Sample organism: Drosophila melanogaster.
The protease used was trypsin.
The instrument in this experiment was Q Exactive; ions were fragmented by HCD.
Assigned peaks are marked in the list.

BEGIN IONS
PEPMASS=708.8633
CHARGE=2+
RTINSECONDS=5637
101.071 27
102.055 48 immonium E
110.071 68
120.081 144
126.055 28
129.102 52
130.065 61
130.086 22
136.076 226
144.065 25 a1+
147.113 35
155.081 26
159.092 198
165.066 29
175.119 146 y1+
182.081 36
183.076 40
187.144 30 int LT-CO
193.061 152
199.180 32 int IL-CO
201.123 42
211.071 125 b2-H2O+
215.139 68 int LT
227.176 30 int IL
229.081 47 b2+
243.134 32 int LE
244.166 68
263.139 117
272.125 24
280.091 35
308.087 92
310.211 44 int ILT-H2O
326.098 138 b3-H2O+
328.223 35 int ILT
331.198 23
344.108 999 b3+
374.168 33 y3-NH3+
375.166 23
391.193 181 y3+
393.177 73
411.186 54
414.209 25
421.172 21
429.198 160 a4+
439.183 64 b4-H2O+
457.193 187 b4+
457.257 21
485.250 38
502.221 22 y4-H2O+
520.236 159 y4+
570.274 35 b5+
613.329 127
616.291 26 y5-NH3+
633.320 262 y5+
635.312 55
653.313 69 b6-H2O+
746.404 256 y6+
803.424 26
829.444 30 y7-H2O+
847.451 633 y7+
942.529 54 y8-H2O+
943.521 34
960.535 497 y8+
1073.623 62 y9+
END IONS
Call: (+42.01)-EGDILTLLESER
Posterior probability: 85%
Mods: acetylation on the N-terminus; Elemental formula: C60H101N15O24; Calculated mass: 1415.7144 Da; Precursor error: -1.7 ppm; Share of listed intensity explained: 69%; Bonds covered: 9 of 11; Protein: Small ribosomal subunit protein eS28 (RpS28b, Q9W334); Position in protein: 48-59; Species: Drosophila melanogaster